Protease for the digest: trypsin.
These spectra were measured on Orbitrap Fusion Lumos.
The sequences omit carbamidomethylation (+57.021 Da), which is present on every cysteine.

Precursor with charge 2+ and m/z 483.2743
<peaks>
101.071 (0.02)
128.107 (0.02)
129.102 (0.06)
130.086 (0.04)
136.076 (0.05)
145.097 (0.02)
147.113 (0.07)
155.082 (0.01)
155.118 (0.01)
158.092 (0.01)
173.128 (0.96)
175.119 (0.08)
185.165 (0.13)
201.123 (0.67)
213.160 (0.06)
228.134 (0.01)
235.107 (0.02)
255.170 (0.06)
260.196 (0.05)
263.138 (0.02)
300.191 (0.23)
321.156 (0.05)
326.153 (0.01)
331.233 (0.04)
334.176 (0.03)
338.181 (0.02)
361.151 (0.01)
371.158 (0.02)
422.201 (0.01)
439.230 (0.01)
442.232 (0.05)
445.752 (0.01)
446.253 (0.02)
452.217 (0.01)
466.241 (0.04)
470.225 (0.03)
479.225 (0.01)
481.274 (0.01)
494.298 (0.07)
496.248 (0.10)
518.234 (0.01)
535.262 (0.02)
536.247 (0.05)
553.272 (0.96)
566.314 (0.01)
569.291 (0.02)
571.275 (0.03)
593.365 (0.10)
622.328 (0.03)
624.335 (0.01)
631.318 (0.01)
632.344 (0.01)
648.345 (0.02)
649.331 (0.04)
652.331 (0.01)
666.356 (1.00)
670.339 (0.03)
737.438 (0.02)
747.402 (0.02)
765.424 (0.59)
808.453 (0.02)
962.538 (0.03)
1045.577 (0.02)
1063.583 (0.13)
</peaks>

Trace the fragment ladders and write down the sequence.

Taking the precursor at m/z 483.2743 with its charge of 2+, we get a neutral mass of 964.534 Da.

The y series goes from the C-terminus, and its starting value is water plus a proton (19.018):
y1 175.119: +156.101 = R
y2 338.181: +163.062 = Y
y3 439.230: +101.049 = T
y4 496.248: +57.018 = G
y5 553.272: +57.024 = G
y6 666.356: +113.084 = L/I
y7 765.424: +99.068 = V
Subtract the last y ion from the whole peptide (MH+): 200.12 = possibly L/I + S, or T + V (order not shown)

b ladder (N-terminus first), start = proton (1.007):
b2 201.123: +200.116 = possibly L/I + S, or T + V (order not shown)
b3 300.191: +99.068 = V

That gives [200.116 Da]VLGGTYR; these steps do not settle the rest. I and L are not distinguished.

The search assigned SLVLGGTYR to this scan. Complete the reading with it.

The gap of 200.116 is SL, calculated 200.116.
Calculated mass 964.534 Da; observed 964.534 Da.

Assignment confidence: 99%
Explained peaks:
175.119,y1
338.181,y2
439.230,y3
496.248,y4
553.272,y5
666.356,y6
765.424,y7
201.123,b2
300.191,b3
158.092,y1-NH3
321.156,y2-NH3
422.201,y3-NH3
479.225,y4-NH3
535.262,y5-H2O
536.247,y5-NH3
648.345,y6-H2O
649.331,y6-NH3
173.128,a2
185.165,internal LV-CO
213.160,internal LV
228.134,internal LGG
136.076,imm Y